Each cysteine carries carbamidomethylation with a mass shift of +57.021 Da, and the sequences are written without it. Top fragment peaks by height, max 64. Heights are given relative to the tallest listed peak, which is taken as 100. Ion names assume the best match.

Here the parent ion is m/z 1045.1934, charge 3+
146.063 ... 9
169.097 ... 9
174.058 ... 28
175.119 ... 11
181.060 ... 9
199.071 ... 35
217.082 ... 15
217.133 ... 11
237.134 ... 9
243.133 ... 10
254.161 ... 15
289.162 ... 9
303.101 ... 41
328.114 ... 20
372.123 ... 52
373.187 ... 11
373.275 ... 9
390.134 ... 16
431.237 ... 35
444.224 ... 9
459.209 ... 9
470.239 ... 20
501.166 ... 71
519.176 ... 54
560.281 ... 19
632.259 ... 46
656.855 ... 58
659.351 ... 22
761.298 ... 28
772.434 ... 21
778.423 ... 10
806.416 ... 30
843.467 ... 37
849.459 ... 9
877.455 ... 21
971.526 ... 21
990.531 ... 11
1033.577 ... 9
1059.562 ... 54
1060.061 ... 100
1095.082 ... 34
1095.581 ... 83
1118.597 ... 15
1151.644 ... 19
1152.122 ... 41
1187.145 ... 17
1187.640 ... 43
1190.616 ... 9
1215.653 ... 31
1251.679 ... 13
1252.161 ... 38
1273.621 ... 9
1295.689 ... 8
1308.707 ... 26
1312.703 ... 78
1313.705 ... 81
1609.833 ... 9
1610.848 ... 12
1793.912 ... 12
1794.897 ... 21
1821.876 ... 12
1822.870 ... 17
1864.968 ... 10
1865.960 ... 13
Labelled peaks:
mz,ion
175.119,y1
289.162,y3
431.237,y5
560.281,y6
659.351,y7
772.434,y8
843.467,y9
971.526,y10
1118.597,y11
1215.653,y12
1312.703,y13
656.855,y13++
1609.833,y16
1864.968,y19
1059.562,y21++
1095.082,y22++
1187.145,y24++
1251.679,y25++
174.058,b1
303.101,b2
390.134,b3
519.176,b4
632.259,b5
761.298,b6
1821.876,b17
1295.689,y13-NH3
372.123,b3-H2O
501.166,b4-H2O
146.063,a1
169.097,internal AP
199.071,internal ES-H2O
217.082,internal ES
243.133,internal EL
254.161,internal PR
373.187,internal PFQ
444.224,internal PFQA
459.209,internal ESEL
470.239,internal PPFQ
1060.061,y21++ M+1
1095.581,y22++ M+1
1187.640,y24++ M+1
1313.705,y13 M+1
1610.848,y16 M+1
1822.870,b17 M+1
1865.960,y19 M+1
Peptide call: (+42.01)-MESELEALAPRPASPAEPPFQALVEAAGGR (prob. 99%)
Modifications: acetylation on the N-terminus
Intensity explained: 81%
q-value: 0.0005
Neutral mass: 3132.558 Da
Residues the ladder does not order: A7-L8, P10-R11, P12-S14, P15-E17

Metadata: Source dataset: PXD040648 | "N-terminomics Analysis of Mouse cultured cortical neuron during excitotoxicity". Sample source (organism): Mus musculus. Sample conditions: strain: C57BL/6; material: primary cortical neurons (embryonic, 7 days in vitro); medium: neurobasal medium with B27; extract: N-terminal peptide enrichment (TAILS); fraction: fraction 2. Peptides were produced with trypsin as the protease. The spectra come from LTQ Orbitrap, and fragmentation was by HCD.